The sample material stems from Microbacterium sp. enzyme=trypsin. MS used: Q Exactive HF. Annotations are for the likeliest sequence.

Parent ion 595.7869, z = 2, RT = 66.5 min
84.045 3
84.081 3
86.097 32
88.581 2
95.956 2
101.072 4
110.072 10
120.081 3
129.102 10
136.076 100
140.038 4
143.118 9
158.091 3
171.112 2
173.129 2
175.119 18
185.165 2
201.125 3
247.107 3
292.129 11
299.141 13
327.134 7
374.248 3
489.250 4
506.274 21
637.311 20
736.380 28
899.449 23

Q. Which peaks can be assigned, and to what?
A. 175.119 (y1), 506.274 (y4), 637.311 (y5), 736.380 (y6), 899.449 (y7), 292.129 (b3), 158.091 (y1-NH3), 489.250 (y4-NH3), 101.072 (a2), 299.141 (YY-CO internal), 327.134 (YY internal), 120.081 (immonium F), 136.076 (immonium Y)

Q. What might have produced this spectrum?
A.
* GAYYVMPSFR - 99%

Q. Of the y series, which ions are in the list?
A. y1, y4, y5, y6 and y7.

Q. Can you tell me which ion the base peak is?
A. The peak at m/z 136.076 is immonium Y: the immonium ion of tyrosine.

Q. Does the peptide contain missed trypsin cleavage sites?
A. Zero.